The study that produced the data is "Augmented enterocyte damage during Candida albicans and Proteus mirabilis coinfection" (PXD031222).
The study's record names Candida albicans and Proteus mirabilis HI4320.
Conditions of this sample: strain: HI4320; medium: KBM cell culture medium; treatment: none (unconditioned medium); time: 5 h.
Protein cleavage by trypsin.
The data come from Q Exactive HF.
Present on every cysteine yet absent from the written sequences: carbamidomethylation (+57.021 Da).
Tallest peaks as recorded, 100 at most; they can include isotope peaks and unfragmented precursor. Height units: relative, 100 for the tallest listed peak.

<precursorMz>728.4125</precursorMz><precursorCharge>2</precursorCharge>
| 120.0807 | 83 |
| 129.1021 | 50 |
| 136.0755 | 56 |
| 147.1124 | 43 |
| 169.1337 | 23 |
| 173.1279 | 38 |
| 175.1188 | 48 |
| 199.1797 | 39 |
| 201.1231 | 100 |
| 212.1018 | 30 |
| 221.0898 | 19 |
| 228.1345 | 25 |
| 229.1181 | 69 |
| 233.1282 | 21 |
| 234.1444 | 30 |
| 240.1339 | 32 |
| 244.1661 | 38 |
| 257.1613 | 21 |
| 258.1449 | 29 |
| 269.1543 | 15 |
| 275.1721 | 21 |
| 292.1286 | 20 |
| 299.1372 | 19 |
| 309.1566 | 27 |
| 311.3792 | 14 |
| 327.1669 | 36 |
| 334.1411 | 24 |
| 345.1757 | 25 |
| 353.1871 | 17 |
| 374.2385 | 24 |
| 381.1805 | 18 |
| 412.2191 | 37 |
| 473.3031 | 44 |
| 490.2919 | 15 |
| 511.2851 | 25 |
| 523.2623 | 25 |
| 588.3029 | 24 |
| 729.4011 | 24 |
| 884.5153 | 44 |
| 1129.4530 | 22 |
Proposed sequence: GSISLNPNSIVVQK (0.99)
Elemental formula: C63H110N18O21
Monoisotopic mass: 1454.8093 Da
Matched intensity: 33%
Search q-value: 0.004
Protein: Phage protein (PMI0510, B4EV43)
Precursor neutral mass: 1454.810 Da
Order not fixed by the main ion series: G1-I3, L5-N6, P7-I10
Annotation:
147.1124 → y1
275.1721 → y2
374.2385 → y3
473.3031 → y4
884.5153 → y8
258.1449 → b3
345.1757 → b4
129.1021 → y1-H2O
257.1613 → y2-H2O
240.1339 → b3-H2O
327.1669 → b4-H2O
412.2191 → SLNP internal
511.2851 → PNSIV internal